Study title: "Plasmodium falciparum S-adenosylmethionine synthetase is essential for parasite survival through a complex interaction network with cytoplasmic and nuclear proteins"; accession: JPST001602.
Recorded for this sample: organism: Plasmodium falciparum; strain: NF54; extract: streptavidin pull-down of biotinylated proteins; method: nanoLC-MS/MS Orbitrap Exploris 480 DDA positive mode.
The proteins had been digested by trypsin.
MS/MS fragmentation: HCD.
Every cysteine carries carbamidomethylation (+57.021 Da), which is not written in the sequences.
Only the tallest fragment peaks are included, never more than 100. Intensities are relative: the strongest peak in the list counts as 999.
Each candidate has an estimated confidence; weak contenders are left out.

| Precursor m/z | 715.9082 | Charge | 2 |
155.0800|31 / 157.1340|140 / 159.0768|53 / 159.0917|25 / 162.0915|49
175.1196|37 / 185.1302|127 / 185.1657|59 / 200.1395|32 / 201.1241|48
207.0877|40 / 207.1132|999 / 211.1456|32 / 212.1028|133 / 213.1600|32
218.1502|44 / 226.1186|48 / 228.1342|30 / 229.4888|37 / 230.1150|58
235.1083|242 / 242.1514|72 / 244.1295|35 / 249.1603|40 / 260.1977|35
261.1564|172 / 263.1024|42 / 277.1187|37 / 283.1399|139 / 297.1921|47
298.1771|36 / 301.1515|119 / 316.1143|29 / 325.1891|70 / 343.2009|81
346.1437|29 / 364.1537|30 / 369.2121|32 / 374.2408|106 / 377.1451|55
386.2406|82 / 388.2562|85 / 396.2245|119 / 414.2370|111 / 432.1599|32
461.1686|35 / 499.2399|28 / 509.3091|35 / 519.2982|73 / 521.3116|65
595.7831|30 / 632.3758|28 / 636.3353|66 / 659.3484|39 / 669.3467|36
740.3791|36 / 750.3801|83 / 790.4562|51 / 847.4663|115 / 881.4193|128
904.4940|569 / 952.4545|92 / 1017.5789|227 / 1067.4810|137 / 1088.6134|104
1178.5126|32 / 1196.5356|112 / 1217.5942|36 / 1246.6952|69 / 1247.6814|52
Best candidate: IAGTAIGGGTLMGLAK
Probability: 99%
Calculated mass: 1429.7963 Da
Precursor error: +3.9 ppm
Matched intensity: 42%
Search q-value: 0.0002
Neutral mass: 1429.802 Da
Order not shown by the fragments: I1-A2, G9-T10, G13-L14, A15-K16
Peaks accounted for:
- a2, 157.1340
- b2, 185.1302
- y2-H2O, 200.1395
- y2-NH3, 201.1241
- int. AGT-H2O, 212.1028
- y2, 218.1502
- int. IGG, 228.1342
- int. AGT, 230.1150
- b3, 242.1514
- int. AGTA, 301.1515
- b4-H2O, 325.1891
- b4, 343.2009
- a5, 386.2406
- y4, 388.2562
- b5-H2O, 396.2245
- b5, 414.2370
- b6-H2O, 509.3091
- y5, 519.2982
- y6, 632.3758
- y8, 790.4562
- y9, 847.4663
- y10, 904.4940
- y11, 1017.5789
- y12, 1088.6134
- y14, 1246.6952